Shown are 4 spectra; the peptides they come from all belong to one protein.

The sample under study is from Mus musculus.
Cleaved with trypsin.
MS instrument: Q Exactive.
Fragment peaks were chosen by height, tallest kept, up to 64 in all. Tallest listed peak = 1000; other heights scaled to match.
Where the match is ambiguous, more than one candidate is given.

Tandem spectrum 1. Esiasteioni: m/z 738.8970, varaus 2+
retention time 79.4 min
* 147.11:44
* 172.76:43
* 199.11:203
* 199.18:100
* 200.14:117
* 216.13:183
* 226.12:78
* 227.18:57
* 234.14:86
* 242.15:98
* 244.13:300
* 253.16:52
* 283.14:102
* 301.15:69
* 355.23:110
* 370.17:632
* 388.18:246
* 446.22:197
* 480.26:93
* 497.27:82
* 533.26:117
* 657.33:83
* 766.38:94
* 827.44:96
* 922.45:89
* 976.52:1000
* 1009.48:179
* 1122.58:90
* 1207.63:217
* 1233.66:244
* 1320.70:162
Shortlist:
#1 (+57.02)-VSGSLPISAQWFK, 85%
Peak assignments:
976.52 → y8+
370.17 → b4-H2O+
244.13 → b2+
388.18 → b4+
1233.66 → y11+
216.13 → a2+
1320.70 → y12+
283.14 → b3-H2O+
766.38 → y6+
480.26 → y3+
497.27 → int(PISAQ)
226.12 → b2-H2O+
301.15 → b3+
147.11 → y1+

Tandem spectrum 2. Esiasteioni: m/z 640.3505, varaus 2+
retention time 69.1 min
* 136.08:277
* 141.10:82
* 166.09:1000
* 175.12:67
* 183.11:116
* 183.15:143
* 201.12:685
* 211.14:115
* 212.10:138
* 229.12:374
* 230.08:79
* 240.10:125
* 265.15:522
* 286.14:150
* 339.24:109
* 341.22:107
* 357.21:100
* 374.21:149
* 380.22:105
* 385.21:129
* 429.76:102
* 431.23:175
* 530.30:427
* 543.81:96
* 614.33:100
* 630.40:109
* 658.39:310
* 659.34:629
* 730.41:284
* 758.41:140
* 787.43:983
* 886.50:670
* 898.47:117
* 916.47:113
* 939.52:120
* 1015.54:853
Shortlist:
#1 VEKPLYGVEVF, 99%
Peak assignments:
166.09 → y1+
787.43 → b7+
1015.54 → b9+
201.12 → a2+
886.50 → b8+
659.34 → int(PLYGVE)
265.15 → y2+
530.30 → int(PLYGV)
229.12 → b2+
730.41 → b6+
136.08 → Imm-Y
431.23 → int(PLYG)
286.14 → int(GVE)
374.21 → int(PLY)
183.15 → int(PL-CO)
385.21 → int(GVEV)
211.14 → int(PL)
339.24 → int(KPL)
357.21 → b3+

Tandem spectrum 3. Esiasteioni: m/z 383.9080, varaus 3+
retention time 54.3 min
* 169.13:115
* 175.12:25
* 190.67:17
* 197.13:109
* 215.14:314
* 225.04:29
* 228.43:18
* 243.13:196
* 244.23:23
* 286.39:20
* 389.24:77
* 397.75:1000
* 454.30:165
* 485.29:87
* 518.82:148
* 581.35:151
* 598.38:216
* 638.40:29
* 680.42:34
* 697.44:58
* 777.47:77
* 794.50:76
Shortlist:
#1 IEIPVIGRPR, 99%
Peak assignments:
397.75 → y7++
215.14 → a2+
598.38 → y5+
243.13 → b2+
454.30 → y8++
581.35 → y5-NH3+
518.82 → y9++
169.13 → int(PV-CO)
197.13 → int(PV)
485.29 → y4+
777.47 → y7-NH3+
389.24 → y7-NH3++
794.50 → y7+
697.44 → y6+
680.42 → y6-NH3+
175.12 → y1+

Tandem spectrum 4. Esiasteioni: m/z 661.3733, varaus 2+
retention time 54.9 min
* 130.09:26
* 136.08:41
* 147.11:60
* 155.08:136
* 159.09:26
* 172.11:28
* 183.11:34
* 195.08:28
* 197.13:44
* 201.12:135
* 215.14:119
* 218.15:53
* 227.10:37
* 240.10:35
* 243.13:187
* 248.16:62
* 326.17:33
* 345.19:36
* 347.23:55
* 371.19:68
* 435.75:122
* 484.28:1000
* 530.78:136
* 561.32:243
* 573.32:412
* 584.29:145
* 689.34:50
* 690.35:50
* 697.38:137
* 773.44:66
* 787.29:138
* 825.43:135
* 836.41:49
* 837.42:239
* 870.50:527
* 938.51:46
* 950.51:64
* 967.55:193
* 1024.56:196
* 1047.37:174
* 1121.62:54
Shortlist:
#1 VTPGPPSIPEVTK, 99%
Peak assignments:
484.28 → y9++
870.50 → y8+
573.32 → y5+
561.32 → y11++
1024.56 → y10+
967.55 → y9+
155.08 → int(PG)
201.12 → b2+
435.75 → y8++
773.44 → y7+
248.16 → y2+
147.11 → y1+
347.23 → y3+
1121.62 → y11+
227.10 → int(PE)
183.11 → b2-H2O+
326.17 → int(PEV)
130.09 → y1-NH3+

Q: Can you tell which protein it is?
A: Titin (Ttn, A2ASS6).